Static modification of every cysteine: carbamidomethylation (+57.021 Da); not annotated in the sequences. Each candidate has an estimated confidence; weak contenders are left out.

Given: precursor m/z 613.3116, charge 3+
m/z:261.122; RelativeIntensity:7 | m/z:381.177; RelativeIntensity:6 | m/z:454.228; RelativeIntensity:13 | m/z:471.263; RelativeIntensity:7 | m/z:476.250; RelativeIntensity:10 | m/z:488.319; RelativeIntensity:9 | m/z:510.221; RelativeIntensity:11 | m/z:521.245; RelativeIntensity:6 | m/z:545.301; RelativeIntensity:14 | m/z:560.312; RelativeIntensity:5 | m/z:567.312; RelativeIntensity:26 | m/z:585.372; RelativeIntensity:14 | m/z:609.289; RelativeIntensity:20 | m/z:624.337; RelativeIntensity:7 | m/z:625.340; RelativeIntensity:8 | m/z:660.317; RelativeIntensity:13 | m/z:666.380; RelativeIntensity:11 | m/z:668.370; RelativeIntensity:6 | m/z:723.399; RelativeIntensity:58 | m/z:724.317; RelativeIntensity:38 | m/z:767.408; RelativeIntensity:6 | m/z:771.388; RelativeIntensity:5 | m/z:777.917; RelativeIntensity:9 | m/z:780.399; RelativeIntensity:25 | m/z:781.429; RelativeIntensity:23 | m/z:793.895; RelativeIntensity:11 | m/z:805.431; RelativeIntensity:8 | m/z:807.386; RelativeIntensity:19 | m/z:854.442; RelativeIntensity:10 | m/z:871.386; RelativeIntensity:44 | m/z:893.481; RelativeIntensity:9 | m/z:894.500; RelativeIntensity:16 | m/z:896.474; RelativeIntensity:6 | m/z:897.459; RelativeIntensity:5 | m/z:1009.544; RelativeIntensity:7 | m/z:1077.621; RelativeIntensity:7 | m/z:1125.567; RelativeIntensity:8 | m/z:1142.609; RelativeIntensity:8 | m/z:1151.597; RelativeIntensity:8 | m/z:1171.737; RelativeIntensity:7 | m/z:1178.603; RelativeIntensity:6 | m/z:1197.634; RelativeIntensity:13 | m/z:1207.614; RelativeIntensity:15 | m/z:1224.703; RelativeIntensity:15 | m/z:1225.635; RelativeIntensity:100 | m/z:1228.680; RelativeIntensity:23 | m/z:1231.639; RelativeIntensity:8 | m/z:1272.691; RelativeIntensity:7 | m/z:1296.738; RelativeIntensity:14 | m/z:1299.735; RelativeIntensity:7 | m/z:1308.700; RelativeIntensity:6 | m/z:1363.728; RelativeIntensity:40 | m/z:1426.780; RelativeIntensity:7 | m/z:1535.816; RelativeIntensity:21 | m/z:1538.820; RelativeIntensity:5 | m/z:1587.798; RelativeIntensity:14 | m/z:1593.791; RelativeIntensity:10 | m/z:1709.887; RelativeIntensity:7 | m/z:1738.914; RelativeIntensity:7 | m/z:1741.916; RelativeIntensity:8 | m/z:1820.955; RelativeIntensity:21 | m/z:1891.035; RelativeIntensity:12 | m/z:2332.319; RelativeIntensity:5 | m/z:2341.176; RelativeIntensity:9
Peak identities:
381.18,y3
510.22,y4
609.29,y5
724.32,y6
871.39,y7
454.23,b4
567.31,b5
666.38,b6
723.40,b7
854.44,b8
660.32,y6-64
807.39,y7-64
Matches:
#1 PVQELVGMIFDVESM[Oxidation]K (90%)
Modified residues: oxidation on M15
Chemical formula: C81H132N18O26S2
Theoretical neutral mass: 1836.9002 Da
Error: +7.0 ppm
Bonds covered: 10 of 15
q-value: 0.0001
Protein match: Poly [ADP-ribose] polymerase (Parp1, Q921K2)
Protein positions: 668-683
Protein's organism: Mus musculus

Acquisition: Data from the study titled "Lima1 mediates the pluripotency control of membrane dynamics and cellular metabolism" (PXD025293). The origin of the sample is Mus musculus. The study examines the role of Lima1 in mouse embryos and pluripotent stem cells, including its control by the naive pluripotency circuit and its function in membrane blebbing and mitochondrial energetics. This proteomics dataset identifies potential Lima1 interactors by proximity-dependent biotinylation followed by enrichment of biotinylated peptides. Experimental condition: treatment: proximity-dependent biotinylation of Lima1 interactors; extract: anti-biotin antibody enrichment of biotinylated peptides. Proteins were digested with trypsin. The instrument in this experiment was timsTOF Pro. The software merged each recognised isotope cluster into one peak at charge 1.